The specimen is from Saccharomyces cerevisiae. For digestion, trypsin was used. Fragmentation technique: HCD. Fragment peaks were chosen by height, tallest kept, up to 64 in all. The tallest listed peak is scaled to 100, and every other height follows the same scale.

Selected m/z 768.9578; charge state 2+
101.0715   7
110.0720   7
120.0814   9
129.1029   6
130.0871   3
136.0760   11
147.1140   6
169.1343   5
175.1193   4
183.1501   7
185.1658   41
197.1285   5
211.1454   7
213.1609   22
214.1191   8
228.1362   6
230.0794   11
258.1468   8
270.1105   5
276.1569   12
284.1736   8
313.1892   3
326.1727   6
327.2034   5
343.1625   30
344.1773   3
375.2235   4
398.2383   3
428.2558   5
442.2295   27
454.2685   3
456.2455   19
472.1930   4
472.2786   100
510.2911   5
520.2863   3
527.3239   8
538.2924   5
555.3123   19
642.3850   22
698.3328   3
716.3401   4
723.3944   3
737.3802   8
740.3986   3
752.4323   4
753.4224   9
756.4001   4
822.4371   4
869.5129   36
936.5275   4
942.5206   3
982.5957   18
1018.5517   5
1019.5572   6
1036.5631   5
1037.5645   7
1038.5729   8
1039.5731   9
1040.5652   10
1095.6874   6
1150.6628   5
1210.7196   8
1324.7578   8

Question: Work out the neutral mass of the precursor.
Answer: The value is 1535.901 Da, the product of (m/z − 1.00728) and 2.

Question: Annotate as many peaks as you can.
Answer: 147.1140 = y1, 276.1569 = y2, 375.2235 = y3, 472.2786 = y4, 642.3850 = y6, 869.5129 = y8, 982.5957 = y9, 1095.6874 = y10, 1210.7196 = y11, 1324.7578 = y12, 213.1609 = b2, 327.2034 = b3, 442.2295 = b4, 555.3123 = b5, 129.1029 = y1-18, 130.0871 = y1-17, 258.1468 = y2-18, 454.2685 = y4-18, 752.4323 = y7-18, 753.4224 = y7-17, 538.2924 = b5-17, 185.1658 = a2, 527.3239 = a5, 169.1343 = int PV-28, 183.1501 = int IP-28, 197.1285 = int PV, 211.1454 = int IP, 228.1362 = int IN, 230.0794 = int ND, 326.1727 = int PVE, 343.1625 = int IND, 398.2383 = int IVQG, 456.2455 = int INDL, 101.0715 = imm. Q

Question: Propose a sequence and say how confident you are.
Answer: VINDLIVQGIPVEK (near certain)

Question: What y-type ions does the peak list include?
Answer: y1, y2, y3, y4, y6, y8, y9, y10, y11 and y12.